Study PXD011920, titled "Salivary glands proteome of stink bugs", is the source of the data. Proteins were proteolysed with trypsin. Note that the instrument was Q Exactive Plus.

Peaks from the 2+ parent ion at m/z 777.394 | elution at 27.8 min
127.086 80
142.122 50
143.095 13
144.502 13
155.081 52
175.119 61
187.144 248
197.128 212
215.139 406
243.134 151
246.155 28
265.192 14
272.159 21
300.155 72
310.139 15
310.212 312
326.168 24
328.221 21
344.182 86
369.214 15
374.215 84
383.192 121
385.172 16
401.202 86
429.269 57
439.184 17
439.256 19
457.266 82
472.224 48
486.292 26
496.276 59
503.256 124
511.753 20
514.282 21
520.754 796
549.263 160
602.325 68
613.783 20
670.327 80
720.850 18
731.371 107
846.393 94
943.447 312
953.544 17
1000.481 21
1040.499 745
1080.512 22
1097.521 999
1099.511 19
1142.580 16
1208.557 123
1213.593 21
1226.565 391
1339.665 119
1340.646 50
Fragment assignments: 175.12 [y1], 246.16 [y2], 374.22 [y3], 503.26 [y4], 602.33 [y5], 731.37 [y6], 846.39 [y7], 943.45 [y8], 472.22 [y8(2+)], 1040.50 [y9], 520.75 [y9(2+)], 1097.52 [y10], 549.26 [y10(2+)], 1226.57 [y11], 613.78 [y11(2+)], 670.33 [y12(2+)], 720.85 [y13(2+)], 215.14 [b2], 328.22 [b3], 457.27 [b4], 514.28 [b5], 511.75 [y9-18(2+)], 1208.56 [y11-18], 197.13 [b2-18], 310.21 [b3-18], 439.26 [b4-18], 496.28 [b5-18], 187.14 [a2], 429.27 [a4], 486.29 [a5], 127.09 [internal GP-28], 155.08 [internal GP], 243.13 [internal IE], 300.16 [internal IEG], 310.14 [internal PPD], 326.17 [internal TIE-18], 344.18 [internal TIE], 401.20 [internal TIEG], 439.18 [internal PPDE]
Best match: ITIEGPPDEVEQAR
Match probability: 99%
Lower-ranked matches: nothing close
Chemical formula: C66H108N18O25
Theoretical neutral mass: 1552.7733 Da
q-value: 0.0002
Precursor neutral mass: 1552.773 Da